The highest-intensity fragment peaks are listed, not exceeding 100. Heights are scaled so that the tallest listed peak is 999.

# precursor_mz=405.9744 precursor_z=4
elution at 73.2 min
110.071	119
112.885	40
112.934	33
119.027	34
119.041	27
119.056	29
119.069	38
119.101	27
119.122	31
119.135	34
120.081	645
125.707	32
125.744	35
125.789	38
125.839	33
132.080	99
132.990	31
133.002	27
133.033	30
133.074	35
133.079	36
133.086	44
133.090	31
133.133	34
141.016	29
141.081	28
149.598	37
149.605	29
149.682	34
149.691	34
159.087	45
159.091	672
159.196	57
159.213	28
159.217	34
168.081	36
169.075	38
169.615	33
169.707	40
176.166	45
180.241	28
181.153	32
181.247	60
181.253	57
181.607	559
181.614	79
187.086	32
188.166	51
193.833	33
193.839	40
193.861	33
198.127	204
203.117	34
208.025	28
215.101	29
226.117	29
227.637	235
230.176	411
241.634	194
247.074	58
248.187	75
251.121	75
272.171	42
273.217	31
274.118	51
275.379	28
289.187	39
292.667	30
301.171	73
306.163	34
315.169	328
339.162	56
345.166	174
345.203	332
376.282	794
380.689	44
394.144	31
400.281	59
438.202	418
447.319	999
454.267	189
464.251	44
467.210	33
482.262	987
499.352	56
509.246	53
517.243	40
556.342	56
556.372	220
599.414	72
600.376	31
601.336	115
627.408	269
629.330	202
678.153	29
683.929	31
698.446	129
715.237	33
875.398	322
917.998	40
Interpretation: [+229.1629]-DHFMDWLAK[+229.1629] (0.99)
Modified residues: a TMT 6/10/11-plex tag on the N-terminus and a TMT 6/10/11-plex tag on K9
Theoretical neutral mass: 1619.8536 Da
Precursor error: +9.2 ppm
Matched intensity: 55%
Source protein: Formate acetyltransferase 1 (pflB, P09373)
Residues: 481-489
Taxon: Escherichia coli
Precursor neutral mass: 1619.868 Da
Peak labels: 110.071 (H immonium) | 120.081 (F immonium) | 159.091 (W immonium) | 241.634 (b2++) | 306.163 (b3-H2O++) | 315.169 (b3++) | 345.203 (b1) | 376.282 (y1) | 380.689 (b4++) | 394.144 (int. FMD) | 438.202 (b5++) | 447.319 (y2) | 454.267 (a2) | 464.251 (b2-H2O) | 482.262 (b2) | 601.336 (a3) | 629.330 (b3) | 875.398 (b5)

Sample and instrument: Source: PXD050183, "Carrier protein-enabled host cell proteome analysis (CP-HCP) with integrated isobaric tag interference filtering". The sample comes from Escherichia coli. Digestion: trypsin. Instrument and fragmentation method: Orbitrap Fusion, HCD.